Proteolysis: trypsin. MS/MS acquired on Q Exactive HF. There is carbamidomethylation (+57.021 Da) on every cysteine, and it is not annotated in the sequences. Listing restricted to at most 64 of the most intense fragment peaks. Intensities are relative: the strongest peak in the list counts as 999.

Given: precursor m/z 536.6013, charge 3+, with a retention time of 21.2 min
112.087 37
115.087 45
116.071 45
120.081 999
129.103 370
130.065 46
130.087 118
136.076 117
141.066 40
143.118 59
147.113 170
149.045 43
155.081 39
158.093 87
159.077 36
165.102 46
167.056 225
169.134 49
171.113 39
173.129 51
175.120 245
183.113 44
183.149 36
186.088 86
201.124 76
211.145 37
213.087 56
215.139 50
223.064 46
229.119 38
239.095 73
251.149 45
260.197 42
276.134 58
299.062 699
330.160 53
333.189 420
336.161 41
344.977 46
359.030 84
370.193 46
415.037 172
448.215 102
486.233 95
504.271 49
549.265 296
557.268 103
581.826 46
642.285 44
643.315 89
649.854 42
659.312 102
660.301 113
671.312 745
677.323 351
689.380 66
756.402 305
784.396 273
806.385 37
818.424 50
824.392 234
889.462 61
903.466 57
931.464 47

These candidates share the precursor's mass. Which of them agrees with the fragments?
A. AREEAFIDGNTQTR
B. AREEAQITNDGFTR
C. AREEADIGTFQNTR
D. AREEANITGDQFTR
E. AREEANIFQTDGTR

Candidate E: AREEANIFQTDGTR. b and y ions that find a matching peak: 3 for A, 3 for B, 3 for C, 7 for D and 12 for E.

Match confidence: high, 99%
Labelled peaks: 112.09: immonium R-17; 120.08: immonium F; 141.07: GT-18 internal; 158.09: y1-17; 159.08: GT internal; 175.12: y1; 186.09: AN internal; 276.13: FQ internal; 330.16: y6-18^2; 333.19: y3; 336.16: b6^2; 448.22: y4; 486.23: b4; 549.27: y5; 557.27: b5; 643.32: a6; 659.31: y6-18; 660.30: y6-17; 671.31: b6; 677.32: y6; 756.40: a7; 784.40: b7; 806.39: y7-18; 824.39: y7; 903.47: a8; 931.46: b8